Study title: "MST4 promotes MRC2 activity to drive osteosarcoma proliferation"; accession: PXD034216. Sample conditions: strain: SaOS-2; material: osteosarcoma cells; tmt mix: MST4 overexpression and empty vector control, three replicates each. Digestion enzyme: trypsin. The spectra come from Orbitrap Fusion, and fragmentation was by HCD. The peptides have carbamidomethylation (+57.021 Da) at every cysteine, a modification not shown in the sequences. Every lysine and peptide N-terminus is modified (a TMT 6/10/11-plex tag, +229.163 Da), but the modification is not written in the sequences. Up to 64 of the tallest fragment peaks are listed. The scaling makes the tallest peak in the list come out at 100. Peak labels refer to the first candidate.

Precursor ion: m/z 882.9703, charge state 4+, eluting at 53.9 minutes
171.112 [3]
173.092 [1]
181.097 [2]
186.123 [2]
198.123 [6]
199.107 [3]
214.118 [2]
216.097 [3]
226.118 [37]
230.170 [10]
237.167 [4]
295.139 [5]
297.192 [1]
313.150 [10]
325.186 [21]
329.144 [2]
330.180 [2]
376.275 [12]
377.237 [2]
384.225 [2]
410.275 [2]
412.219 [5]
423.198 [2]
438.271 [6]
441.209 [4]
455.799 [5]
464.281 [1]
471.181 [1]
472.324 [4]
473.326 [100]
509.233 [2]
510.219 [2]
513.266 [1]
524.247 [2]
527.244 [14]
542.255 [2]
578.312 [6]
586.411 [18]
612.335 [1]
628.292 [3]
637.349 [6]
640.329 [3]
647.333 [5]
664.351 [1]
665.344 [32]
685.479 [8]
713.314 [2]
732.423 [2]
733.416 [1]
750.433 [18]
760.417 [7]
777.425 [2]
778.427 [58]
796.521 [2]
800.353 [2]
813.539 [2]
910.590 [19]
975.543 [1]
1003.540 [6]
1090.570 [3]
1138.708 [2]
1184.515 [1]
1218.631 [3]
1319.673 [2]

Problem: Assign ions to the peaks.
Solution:
y1 +K: 376.275
y2 +P: 473.326
y2^2: 237.167
y3 +I: 586.411
y4 +V: 685.479
y5 +Q: 813.539
y6 +P: 910.590
y6^2: 455.799
y8 +DL: 1138.708
b1 +F: 377.237
b3 +SN: 578.312
b4 +S: 665.344
b5 +I: 778.427
b7 +PQ: 1003.540
b8 +S: 1090.570
b9 +Q: 1218.631
b10 +T: 1319.673
b4-18: 647.333
b5-18: 760.417
a4: 637.349
a5: 750.433
a7: 975.543
TP-28 internal: 171.112
TA internal: 173.092
TP-18 internal: 181.097
NV-28 internal: 186.123
PQ-28 internal: 198.123
TP internal: 199.107
NV internal: 214.118
QS internal: 216.097
PQ internal: 226.118
PQS-18 internal: 295.139
PQS internal: 313.150
PQV internal: 325.186
NVD internal: 329.144
NSIP internal: 412.219
LPQV internal: 438.271
PQSQ internal: 441.209
PTNVD internal: 527.244
PQSQT internal: 542.255
PTNVDL internal: 640.329
whole tag: 230.170

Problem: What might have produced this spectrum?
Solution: FSNSIPQSQTGNSETATPTNVDLPQVIPK (prob. 99%)

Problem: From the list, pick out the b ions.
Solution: b1, b3, b4, b5, b7, b8, b9 and b10.